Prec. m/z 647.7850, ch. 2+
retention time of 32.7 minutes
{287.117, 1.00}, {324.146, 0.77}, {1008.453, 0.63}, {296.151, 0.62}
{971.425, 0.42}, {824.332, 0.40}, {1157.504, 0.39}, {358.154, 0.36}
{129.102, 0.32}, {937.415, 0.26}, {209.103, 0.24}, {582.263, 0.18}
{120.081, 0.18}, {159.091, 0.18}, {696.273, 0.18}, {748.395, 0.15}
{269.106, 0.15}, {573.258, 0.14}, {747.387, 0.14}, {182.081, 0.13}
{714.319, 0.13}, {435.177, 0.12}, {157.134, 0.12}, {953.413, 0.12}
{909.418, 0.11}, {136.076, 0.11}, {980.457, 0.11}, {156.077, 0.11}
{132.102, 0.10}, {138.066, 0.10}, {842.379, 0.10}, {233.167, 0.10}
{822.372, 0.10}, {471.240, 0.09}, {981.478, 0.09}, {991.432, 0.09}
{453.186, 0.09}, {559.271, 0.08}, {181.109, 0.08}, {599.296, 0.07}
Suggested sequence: HWEQDQIAHM (confidence 99%)
Modifications: none
Formula: C56H79N17O17S
Calculated mass: 1293.5561 Da
Precursor error: -0.5 ppm
Matched intensity: 77%
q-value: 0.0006
Protein's organism: Homo sapiens
Specificity: one end was not made by the enzyme
Identified fragments:
* 159.09 = imm. W
* 181.11 = AH-28 internal
* 209.10 = AH internal
* 269.11 = y2-18
* 287.12 = y2
* 296.15 = a2
* 324.15 = b2
* 358.15 = y3
* 435.18 = b3-18
* 453.19 = b3
* 471.24 = y4
* 573.26 = b9(2+)
* 599.30 = y5
* 696.27 = b5
* 714.32 = y6
* 824.33 = b6
* 842.38 = y7
* 909.42 = a7
* 937.42 = b7
* 953.41 = y8-18
* 971.43 = y8
* 980.46 = a8
* 991.43 = b8-17
* 1008.45 = b8
* 1157.50 = y9

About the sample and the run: This one is from Homo sapiens. The study asks whether arginines in the RG-rich regions of the human RNA-binding protein PRRC2B are methylated. HA-tagged PRRC2B was immunoprecipitated from transfected HEK 293T cells, digested with chymotrypsin and analysed by LC-MS/MS to map methylated arginines. Protease used: chymotrypsin. Spectra were recorded on Q Exactive using HCD fragmentation.